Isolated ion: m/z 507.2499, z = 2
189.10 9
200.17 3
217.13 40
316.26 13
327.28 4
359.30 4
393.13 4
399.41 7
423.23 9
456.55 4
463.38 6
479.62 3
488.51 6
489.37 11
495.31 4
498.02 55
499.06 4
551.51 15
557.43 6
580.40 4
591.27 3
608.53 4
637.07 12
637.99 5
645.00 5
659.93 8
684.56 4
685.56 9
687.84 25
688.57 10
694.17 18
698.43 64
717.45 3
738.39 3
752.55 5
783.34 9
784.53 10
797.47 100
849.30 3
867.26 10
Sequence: SEVFQFEK (prob. 99%)
Modifications: none
Molecular formula: C47H68N10O15
Theoretical neutral mass: 1012.4866 Da
Error: -1.3 ppm
Share of listed intensity explained: 62%
Measured neutral mass: 1012.485 Da
Residues the ladder does not order: S1-E2, E7-K8
Explained peaks: 189.10 -> a2; 217.13 -> b2; 316.26 -> b3; 399.41 -> y6++; 423.23 -> y3; 463.38 -> b4; 498.02 -> p-H2O++; 551.51 -> y4; 591.27 -> b5; 698.43 -> y5; 738.39 -> b6; 797.47 -> y6

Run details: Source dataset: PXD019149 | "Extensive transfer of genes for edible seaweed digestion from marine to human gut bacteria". This sample is of Bacteroides thetaiotaomicron origin. Conditions of this sample: strain: 3731. Digestion was done with trypsin. The mass spectrometer used was LTQ Orbitrap Classic, with CID as the fragmentation method. Fragments were measured at unit resolution, so match them within 0.5 m/z.